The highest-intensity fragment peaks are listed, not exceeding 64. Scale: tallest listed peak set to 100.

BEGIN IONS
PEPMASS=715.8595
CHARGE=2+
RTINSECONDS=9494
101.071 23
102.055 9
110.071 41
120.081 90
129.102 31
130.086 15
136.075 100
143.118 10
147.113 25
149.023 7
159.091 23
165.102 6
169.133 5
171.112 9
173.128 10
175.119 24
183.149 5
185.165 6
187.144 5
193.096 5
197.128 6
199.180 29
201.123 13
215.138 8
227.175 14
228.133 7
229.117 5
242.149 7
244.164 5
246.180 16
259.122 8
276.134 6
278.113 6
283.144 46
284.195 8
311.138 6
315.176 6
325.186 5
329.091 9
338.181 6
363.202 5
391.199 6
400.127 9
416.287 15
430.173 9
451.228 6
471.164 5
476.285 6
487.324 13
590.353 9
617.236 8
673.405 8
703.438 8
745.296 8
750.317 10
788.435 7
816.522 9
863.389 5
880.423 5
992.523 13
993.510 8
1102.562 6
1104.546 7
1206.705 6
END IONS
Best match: YFQGFDWAGIVK (99%)
Modified residues: none | Precursor error: +1.0 ppm | Matched intensity: 56% | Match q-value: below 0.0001
Marked peaks:
136.075: Imm-Y
120.081: Imm-F
283.144: a2
129.102: y1-H2O
147.113: y1
101.071: Imm-Q
159.091: Imm-W
246.180: y2
416.287: y4
130.086: y1-NH3
992.523: y9
487.324: y5
143.118: int. GI-CO
171.112: int. GI
430.173: int. DWAG
673.405: y6
242.149: int. AGI
788.435: y7
276.134: int. FQ
1102.562: y10-H2O
311.138: b2

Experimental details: The sample comes from Schistosoma mansoni. The sample: material: male head; time: adult, 45 days after mouse infection; sex: male. Protein digestion was performed with trypsin.